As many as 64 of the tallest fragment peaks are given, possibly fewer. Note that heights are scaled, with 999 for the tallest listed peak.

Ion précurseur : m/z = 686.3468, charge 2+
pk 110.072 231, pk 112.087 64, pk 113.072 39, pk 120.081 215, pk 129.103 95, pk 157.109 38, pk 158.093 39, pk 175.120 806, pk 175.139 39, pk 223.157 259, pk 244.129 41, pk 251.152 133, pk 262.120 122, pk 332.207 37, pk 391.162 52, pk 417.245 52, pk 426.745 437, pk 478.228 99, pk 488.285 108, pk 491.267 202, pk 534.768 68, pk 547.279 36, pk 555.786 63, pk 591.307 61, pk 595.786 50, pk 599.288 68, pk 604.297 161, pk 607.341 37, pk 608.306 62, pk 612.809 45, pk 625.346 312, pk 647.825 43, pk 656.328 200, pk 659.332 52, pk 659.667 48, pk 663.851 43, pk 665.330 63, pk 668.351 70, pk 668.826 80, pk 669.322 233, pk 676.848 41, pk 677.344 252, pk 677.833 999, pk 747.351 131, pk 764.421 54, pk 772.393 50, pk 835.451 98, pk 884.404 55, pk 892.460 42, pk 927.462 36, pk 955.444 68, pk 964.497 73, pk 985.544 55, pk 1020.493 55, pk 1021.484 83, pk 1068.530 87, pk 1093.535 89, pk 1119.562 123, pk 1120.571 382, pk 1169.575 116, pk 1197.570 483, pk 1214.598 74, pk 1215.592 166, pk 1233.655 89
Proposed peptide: FNEEARHALER
Match confidence: secure
Molecular formula: C58H90N20O19 | Calculated mass: 1370.6691 Da | Precursor error: +7.2 ppm | Cleavages seen: 9 of 10 | Protein: Chaperonin GroEL (groEL, A0A8S0XW11) | Position in protein: 7-17
Ion assignments: 110.072 -> Imm-H; 112.087 -> Imm-R-17; 120.081 -> Imm-F; 157.109 -> y1-18; 158.093 -> y1-17; 175.120 -> y1; 262.120 -> b2; 391.162 -> b3; 417.245 -> y3; 426.745 -> y7^2+; 478.228 -> b8^2+; 488.285 -> y4; 491.267 -> y8^2+; 534.768 -> b9^2+; 547.279 -> y9-17^2+; 555.786 -> y9^2+; 599.288 -> b10^2+; 604.297 -> y10-17^2+; 612.809 -> y10^2+; 625.346 -> y5; 677.344 -> parent-18^2+; 677.833 -> parent-17^2+; 747.351 -> b6; 764.421 -> y6-17; 835.451 -> y7-17; 884.404 -> b7; 955.444 -> b8; 964.497 -> y8-17; 1068.530 -> b9; 1093.535 -> y9-17; 1169.575 -> a10; 1197.570 -> b10

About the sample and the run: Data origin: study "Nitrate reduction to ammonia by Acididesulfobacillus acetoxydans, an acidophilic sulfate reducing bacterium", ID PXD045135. The material is from Acididesulfobacillus acetoxydans. Recorded for this sample: strain: DSM 29876; material: cells; medium: anoxic basal medium with glycerol and yeast extract; time: mid-exponential phase; treatment: sulfate as electron acceptor (20 mM sulfate). The protease here was trypsin. For these measurements the instrument was Orbitrap Exploris 480 and fragmentation was done by HCD.